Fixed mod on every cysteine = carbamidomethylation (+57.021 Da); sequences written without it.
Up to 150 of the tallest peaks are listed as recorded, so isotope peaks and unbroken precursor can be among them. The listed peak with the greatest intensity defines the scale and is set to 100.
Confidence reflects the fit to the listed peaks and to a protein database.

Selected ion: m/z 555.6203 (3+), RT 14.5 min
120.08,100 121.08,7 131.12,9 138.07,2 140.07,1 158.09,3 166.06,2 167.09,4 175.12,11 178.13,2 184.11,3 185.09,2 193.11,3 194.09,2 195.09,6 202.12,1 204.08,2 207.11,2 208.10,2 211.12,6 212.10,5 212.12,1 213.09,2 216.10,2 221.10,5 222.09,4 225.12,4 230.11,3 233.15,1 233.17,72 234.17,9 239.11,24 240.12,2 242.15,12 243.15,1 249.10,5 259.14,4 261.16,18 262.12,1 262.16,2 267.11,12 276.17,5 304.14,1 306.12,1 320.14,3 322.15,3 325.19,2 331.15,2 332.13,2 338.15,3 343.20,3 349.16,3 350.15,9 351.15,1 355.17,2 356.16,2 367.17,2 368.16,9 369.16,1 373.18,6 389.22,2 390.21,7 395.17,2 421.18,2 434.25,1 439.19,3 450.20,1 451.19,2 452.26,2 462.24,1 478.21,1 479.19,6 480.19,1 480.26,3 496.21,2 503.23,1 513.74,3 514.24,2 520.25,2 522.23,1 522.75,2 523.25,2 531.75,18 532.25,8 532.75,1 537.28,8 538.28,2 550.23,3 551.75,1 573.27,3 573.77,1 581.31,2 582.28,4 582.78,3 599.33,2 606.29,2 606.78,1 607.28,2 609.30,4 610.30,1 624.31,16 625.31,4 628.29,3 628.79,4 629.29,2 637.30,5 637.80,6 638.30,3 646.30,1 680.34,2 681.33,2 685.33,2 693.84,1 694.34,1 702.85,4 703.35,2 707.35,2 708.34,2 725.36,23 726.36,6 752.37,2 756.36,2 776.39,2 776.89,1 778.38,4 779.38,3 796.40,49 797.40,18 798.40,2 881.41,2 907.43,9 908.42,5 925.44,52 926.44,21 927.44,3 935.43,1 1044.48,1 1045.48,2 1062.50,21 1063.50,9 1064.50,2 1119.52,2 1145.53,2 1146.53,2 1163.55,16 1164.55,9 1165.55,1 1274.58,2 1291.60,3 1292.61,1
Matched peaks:
* 175.12 = y1
* 276.17 = y2
* 390.21 = y3
* 537.28 = y4
* 624.31 = y5
* 725.36 = y6
* 796.40 = y7
* 925.44 = y8
* 1062.50 = y9
* 531.75 = y9^2
* 1163.55 = y10
* 582.28 = y10^2
* 1291.60 = y11
* 646.30 = y11^2
* 702.85 = y12^2
* 776.39 = y13^2
* 261.16 = b2
* 158.09 = y1-NH3
* 259.14 = y2-NH3
* 373.18 = y3-NH3
* 520.25 = y4-NH3
* 607.28 = y5-NH3
* 707.35 = y6-H2O
* 708.34 = y6-NH3
* 778.38 = y7-H2O
* 779.38 = y7-NH3
* 907.43 = y8-H2O
* 1044.48 = y9-H2O
* 1045.48 = y9-NH3
* 522.75 = y9-H2O^2
* 1145.53 = y10-H2O
* 1146.53 = y10-NH3
* 573.27 = y10-H2O^2
* 1274.58 = y11-NH3
* 637.30 = y11-H2O^2
* 637.80 = y11-NH3^2
* 693.84 = y12-H2O^2
* 694.34 = y12-NH3^2
* 233.17 = a2
* 202.12 = int QT-CO
* 211.12 = int TH-CO
* 212.10 = int QT-H2O
* 216.10 = int NT
* 221.10 = int TH-H2O
* 230.11 = int QT
* 239.11 = int TH
* 242.15 = int LQ
* 249.10 = int HE-H2O
* 262.12 = int FN
* 267.11 = int HE
* 320.14 = int HEA-H2O
* 325.19 = int LQT-H2O
* 338.15 = int HEA
* 343.20 = int LQT
* 349.16 = int QTH-H2O
* 350.15 = int THE-H2O
* 367.17 = int QTH
* 368.16 = int THE
* 389.22 = int FLQ
* 439.19 = int THEA
* 450.20 = int TSFN
* 480.26 = int LQTH
* 496.21 = int QTHE
* 120.08 = imm(F)
* 121.08 = imm(F) 13C
* 212.12 = int TH-CO 13C
* 234.17 = a2 13C
* 240.12 = int TH 13C
* 243.15 = int LQ 13C
* 262.16 = b2 13C
* 351.15 = int THE-H2O 13C
* 369.16 = int THE 13C
* 523.25 = y9-H2O^2 13C
* 532.25 = y9^2 13C
* 532.75 = y9^2 13C2
* 538.28 = y4 13C
* 573.77 = y10-H2O^2 13C
* 582.78 = y10^2 13C
* 625.31 = y5 13C
* 638.30 = y11-NH3^2 13C
* 703.35 = y12^2 13C
* 726.36 = y6 13C
* 776.89 = y13^2 13C
* 797.40 = y7 13C
* 798.40 = y7 13C2
* 908.42 = y8-H2O 13C
* 926.44 = y8 13C
* 927.44 = y8 13C2
* 1063.50 = y9 13C
* 1064.50 = y9 13C2
* 1164.55 = y10 13C
* 1165.55 = y10 13C2
* 1292.61 = y11 13C
Top candidate: LFLQTHEATSFNTR, near certain
Molecular formula: C74H113N21O23
Bond coverage: 13 of 13
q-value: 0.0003

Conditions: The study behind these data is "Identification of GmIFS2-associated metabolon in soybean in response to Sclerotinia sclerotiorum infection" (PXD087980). The sample under study is from Glycine max. Sample details: strain: Williams 82; material: stem; genotype: GmIFS2-YFP transgenic; treatment: Sclerotinia sclerotiorum infection; extract: anti-GFP co-immunoprecipitation. For digestion, trypsin was used. The measurements were made on Q Exactive.